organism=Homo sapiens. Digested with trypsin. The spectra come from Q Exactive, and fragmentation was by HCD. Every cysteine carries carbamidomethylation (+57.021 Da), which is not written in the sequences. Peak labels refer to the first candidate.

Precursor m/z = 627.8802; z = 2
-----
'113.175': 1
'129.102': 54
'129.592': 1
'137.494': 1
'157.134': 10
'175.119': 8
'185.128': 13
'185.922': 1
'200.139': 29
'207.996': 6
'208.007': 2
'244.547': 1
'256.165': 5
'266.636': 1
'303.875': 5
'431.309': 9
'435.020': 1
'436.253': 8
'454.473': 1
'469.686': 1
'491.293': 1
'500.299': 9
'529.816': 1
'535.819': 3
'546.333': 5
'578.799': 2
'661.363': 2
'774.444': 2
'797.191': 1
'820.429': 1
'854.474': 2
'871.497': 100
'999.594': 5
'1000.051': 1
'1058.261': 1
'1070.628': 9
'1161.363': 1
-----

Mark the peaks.
175.119 [y1 +R]; 431.309 [y3 +KK]; 546.333 [y4 +D]; 661.363 [y5 +D]; 774.444 [y6 +L]; 871.497 [y7 +P]; 436.253 [y7(2+)]; 999.594 [y8 +K]; 500.299 [y8(2+)]; 1070.628 [y9 +A]; 535.819 [y9(2+)]; 185.128 [b2 +AL]; 256.165 [b3 +A]; 854.474 [y7-NH3]; 491.293 [y8-H2O(2+)]; 157.134 [a2]; 200.139 [int. AK]

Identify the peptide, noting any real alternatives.
ALAKPLDDKKR (prob. 0.99)

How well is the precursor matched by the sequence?
Computed m/z 627.8801, giving +0.2 ppm error.

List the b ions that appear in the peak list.
b2 and b3.

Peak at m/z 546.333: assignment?
The signal at m/z 546.333 corresponds to y4, namely the last 4 residues (DKKR), charge 1+.

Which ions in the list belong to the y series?
y1, y3, y4, y5, y6, y7, y8 and y9.